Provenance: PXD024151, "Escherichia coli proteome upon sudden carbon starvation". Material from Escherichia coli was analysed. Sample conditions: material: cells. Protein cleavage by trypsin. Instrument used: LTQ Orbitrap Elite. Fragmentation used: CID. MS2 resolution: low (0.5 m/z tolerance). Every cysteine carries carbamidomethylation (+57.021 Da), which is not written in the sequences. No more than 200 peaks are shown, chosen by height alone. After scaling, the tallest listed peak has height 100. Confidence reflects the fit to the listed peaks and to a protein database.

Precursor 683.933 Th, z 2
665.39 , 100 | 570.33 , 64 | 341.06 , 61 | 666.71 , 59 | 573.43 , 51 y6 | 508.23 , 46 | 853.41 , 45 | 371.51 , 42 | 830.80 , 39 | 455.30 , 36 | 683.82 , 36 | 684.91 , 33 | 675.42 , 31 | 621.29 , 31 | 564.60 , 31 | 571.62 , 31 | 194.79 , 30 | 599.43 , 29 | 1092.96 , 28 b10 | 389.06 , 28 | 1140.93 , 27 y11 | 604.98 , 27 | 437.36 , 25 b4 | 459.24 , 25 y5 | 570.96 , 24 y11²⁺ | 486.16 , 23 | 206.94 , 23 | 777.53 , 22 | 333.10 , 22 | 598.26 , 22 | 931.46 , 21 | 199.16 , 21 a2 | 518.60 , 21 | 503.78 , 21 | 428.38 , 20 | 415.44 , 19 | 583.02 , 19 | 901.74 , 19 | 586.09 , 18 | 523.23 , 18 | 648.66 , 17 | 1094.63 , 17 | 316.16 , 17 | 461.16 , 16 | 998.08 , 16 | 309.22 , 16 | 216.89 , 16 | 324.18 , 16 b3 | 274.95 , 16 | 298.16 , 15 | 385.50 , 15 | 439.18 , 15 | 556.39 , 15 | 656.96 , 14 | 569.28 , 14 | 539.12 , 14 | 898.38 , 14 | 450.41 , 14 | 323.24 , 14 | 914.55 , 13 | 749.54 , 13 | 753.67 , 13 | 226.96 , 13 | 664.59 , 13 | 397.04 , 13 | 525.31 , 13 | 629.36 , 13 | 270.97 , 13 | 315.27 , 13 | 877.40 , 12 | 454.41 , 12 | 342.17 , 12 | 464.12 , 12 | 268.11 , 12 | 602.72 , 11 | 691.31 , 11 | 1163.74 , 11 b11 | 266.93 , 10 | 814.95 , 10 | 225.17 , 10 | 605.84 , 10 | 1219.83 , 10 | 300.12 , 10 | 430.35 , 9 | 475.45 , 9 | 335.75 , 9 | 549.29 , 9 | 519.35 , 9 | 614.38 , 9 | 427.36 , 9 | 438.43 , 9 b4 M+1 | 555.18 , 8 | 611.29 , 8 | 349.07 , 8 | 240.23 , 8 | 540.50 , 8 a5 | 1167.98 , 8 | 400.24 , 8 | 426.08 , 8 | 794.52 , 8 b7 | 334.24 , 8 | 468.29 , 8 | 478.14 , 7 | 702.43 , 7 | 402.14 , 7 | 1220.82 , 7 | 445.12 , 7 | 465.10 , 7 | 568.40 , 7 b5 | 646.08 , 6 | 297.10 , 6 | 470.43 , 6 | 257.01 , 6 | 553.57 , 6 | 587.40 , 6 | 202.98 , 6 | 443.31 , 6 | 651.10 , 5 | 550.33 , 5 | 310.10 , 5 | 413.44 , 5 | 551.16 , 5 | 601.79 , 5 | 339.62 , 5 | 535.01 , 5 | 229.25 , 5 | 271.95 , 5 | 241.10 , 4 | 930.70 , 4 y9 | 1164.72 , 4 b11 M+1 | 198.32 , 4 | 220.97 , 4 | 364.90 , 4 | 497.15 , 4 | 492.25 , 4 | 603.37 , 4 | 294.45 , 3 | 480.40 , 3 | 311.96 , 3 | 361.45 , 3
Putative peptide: LIPLMILNALAGK
Confidence: 0.90
Chemical formula: C64H115N15O15S | Calculated monoisotopic mass: 1365.8418 Da | Matched intensity: 12% | Bond coverage: 8 of 12 | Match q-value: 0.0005 | From protein: dTDP-glucose 4,6-dehydratase 2 (rffG, P27830) | Position in protein: 200-212 | Taxon: Escherichia coli | Order taken from the database: A9-L10, G12-K13